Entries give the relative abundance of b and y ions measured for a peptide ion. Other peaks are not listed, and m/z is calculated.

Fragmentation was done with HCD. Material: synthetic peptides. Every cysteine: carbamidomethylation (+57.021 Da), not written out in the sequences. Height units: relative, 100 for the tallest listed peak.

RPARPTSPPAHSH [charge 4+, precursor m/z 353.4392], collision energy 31
156.077 12 y1
190.587 5 y3^2+
241.153 4 b4^2+
243.109 17 y2
254.161 2 b2
323.159 2 y6^2+
325.198 4 b3
340.204 9 b6^2+
380.168 8 y3
383.720 100 b7^2+
451.205 7 y4
480.772 1 b9^2+
516.291 4 b10^2+
548.258 8 y5

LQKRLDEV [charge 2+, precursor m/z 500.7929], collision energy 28
118.086 13 y1
242.150 30 b2
247.129 6 y2
377.732 18 b6^2+
380.222 4 y6^2+
442.253 26 b7^2+
444.251 22 y7^2+
631.341 18 y5
639.430 5 b5
754.457 20 b6
759.436 100 y6
883.500 12 b7
887.495 18 y7

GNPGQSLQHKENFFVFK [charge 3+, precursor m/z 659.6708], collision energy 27
147.113 8 y1
172.072 20 b2
294.181 10 y2
529.787 3 y8^2+
598.317 5 y9^2+
654.321 33 b7
718.888 5 y11^2+
762.404 25 y12^2+
801.429 3 y6
826.433 15 y13^2+
854.944 38 y14^2+
903.470 100 y15^2+
930.472 5 y7
1058.567 3 y8